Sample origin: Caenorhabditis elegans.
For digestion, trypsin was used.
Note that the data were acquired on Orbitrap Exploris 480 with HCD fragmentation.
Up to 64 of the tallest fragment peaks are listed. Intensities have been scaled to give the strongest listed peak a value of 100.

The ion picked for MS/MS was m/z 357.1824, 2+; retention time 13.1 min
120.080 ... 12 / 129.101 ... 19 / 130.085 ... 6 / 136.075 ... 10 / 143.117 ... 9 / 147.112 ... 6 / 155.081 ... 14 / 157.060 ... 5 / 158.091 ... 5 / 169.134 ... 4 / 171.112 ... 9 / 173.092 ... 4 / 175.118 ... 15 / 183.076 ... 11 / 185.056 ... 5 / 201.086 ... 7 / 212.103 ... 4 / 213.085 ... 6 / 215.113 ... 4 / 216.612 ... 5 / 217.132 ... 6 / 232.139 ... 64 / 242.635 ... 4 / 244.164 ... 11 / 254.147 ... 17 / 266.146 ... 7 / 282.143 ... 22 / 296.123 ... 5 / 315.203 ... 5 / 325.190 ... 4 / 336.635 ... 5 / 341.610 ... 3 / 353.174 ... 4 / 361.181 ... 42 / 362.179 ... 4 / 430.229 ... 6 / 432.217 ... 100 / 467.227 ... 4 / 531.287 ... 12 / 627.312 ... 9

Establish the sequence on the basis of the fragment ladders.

For the precursor at m/z 357.1824 in charge state 2+, the neutral mass is 712.350 Da.

y ions read from the C-terminal end; the starting point is water plus a proton (19.018):
y1 175.118: +156.100 = R
y2 232.139: +57.021 = G
y3 361.181: +129.042 = E
y4 432.217: +71.036 = A
y5 531.287: +99.070 = V
Remainder from the last y ion to MH+: 182.07 = a gap, left open

b series, reading in from the N-terminus, initial value a proton (1.007):
b? 183.076: +182.069 = a gap, left open
b? 282.143: +99.067 = V

Reading, N- to C-terminus: <182.069>VAEGR (unresolved stretches are given as masses).

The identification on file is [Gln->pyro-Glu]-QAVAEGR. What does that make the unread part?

182.069 Da is [Gln->pyro-Glu]-QA, whose residues add up to 182.069.
Total: 712.350 Da calculated, 712.350 Da from the precursor.

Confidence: confident
What each peak is: 143.12 is internal AV-CO, 155.08 is a2, 158.09 is y1-NH3, 171.11 is internal AV, 173.09 is internal AE-CO, 175.12 is y1, 183.08 is b2, 201.09 is internal AE, 215.11 is y2-NH3, 216.61 is y4(2+), 232.14 is y2, 254.15 is a3, 266.15 is y5(2+), 282.14 is b3, 361.18 is y3, 432.22 is y4, 531.29 is y5